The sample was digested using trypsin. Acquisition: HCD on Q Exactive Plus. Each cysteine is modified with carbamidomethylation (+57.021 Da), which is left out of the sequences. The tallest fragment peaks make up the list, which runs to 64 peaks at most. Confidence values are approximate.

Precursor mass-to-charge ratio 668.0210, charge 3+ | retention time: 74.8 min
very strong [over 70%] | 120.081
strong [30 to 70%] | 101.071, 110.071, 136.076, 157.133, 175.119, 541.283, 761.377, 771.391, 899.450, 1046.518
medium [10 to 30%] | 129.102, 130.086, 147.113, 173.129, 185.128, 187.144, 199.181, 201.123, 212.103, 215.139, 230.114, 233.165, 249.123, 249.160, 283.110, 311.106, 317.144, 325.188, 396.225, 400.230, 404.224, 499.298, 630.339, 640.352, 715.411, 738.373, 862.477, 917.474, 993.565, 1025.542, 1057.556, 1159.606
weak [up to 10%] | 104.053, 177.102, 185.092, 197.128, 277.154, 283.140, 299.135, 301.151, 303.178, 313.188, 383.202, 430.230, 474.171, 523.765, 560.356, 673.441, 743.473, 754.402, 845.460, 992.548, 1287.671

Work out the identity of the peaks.
175.119 = y1; 303.178 = y2; 404.224 = y3; 541.283 = y4; 640.352 = y5; 771.391 = y6; 899.450 = y7; 1046.518 = y8; 523.765 = y8++; 1159.606 = y9; 1287.671 = y10; 738.373 = y12++; 185.128 = b2; 313.188 = b3; 396.225 = b4-H2O; 157.133 = a2; 173.129 = internal LS-CO; 187.144 = internal TL-CO; 197.128 = internal TL-H2O; 201.123 = internal LS; 212.103 = internal QT-H2O; 215.139 = internal TL; 230.114 = internal QT; 283.140 = internal AQT-H2O; 299.135 = internal STQ-H2O; 301.151 = internal AQT; 317.144 = internal STQ; 430.230 = internal QTLS; 101.071 = Q immonium; 104.053 = M immonium; 110.071 = H immonium; 120.081 = F immonium

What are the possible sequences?
1. LAQTLSTQLFQMVHTQR, 99%

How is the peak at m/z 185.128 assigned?
You are looking at b2 at m/z 185.128, which corresponds to the first 2 residues (LA), charge 1+.

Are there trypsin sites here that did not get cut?
Count: 0.

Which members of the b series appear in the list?
b2 and b3.

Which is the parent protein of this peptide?
Arfaptin-1 (ARFIP1, P53367), residues 178 to 194.